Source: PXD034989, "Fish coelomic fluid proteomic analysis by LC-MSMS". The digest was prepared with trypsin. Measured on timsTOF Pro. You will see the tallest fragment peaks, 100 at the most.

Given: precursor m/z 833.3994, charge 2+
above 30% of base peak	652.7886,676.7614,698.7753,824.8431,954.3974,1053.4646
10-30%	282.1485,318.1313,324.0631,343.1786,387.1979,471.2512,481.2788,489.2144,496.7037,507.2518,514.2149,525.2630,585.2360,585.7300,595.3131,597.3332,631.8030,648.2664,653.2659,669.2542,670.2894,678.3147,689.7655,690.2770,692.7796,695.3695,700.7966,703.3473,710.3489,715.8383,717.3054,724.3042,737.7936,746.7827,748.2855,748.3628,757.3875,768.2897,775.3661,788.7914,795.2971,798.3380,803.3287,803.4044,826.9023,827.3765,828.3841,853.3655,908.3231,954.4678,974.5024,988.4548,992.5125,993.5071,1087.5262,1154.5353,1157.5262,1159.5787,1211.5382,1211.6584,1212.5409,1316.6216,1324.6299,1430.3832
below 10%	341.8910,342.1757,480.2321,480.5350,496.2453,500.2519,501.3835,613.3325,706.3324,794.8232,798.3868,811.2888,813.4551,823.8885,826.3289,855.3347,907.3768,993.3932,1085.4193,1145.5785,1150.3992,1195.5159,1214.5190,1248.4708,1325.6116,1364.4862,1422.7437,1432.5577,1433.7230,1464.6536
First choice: VNQIGTVTESMQAC(cam)K 0.99
Elemental formula: C67H116N20O25S2; Precursor error: -1.2 ppm; Matched intensity: 18%; Cleavages seen: 7 of 14; Order taken from the database: V1-Q3, S10-K15
Peaks accounted for:
724.3042 y6
853.3655 y7
954.3974 y8
1053.4646 y9
1154.5353 y10
1211.5382 y11
1324.6299 y12
342.1757 b3
613.3325 b6
813.4551 b8
489.2144 y4-NH3
775.3661 y14-NH3²⁺
595.3131 b6-H2O
695.3695 b7-NH3
1212.5409 y11 iso1